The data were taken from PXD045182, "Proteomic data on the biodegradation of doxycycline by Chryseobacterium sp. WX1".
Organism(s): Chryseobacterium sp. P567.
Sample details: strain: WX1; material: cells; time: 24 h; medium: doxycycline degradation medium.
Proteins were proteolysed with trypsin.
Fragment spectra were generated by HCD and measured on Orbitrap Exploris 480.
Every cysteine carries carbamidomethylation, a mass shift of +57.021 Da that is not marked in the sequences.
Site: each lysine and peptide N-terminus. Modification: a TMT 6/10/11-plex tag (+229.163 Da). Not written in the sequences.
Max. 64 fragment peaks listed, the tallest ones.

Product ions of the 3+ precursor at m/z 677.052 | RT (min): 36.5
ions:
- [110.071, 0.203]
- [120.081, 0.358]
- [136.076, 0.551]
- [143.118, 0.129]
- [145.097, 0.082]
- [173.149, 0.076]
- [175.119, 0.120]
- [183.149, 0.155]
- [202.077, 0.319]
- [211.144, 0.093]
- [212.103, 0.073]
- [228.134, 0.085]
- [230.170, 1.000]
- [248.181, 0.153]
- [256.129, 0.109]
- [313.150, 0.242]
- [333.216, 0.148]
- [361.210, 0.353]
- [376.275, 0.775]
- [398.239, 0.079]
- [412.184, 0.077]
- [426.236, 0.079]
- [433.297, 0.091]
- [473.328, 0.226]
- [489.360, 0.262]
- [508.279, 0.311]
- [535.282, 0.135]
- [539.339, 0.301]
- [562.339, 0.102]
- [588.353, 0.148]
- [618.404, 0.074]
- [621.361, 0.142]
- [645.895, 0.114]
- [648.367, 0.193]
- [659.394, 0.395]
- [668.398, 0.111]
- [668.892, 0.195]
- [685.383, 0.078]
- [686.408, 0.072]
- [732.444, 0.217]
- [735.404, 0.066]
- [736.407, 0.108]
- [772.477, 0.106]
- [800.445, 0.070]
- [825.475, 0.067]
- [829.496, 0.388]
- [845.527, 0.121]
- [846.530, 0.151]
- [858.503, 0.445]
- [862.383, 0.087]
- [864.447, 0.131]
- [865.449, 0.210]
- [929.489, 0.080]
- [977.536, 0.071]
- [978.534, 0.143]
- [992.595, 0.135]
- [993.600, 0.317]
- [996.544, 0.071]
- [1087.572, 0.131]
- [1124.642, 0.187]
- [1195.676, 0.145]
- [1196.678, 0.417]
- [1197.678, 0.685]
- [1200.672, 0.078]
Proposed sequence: GISTAIGIGGDPIIGTTTR
Conf.: 0.99
Not ruled out: none
Modified residues: only the fixed ones | Explained intensity: 24% | Cleavages seen: 9 of 18 | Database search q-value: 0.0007
Peak annotations:
y_1 175.12
intact tag 230.17
y_5 535.28
b_4 588.35
y_6 648.37
b_5 659.39
b_6 772.48
b_7 829.50
y_8 858.50
y_11 1087.57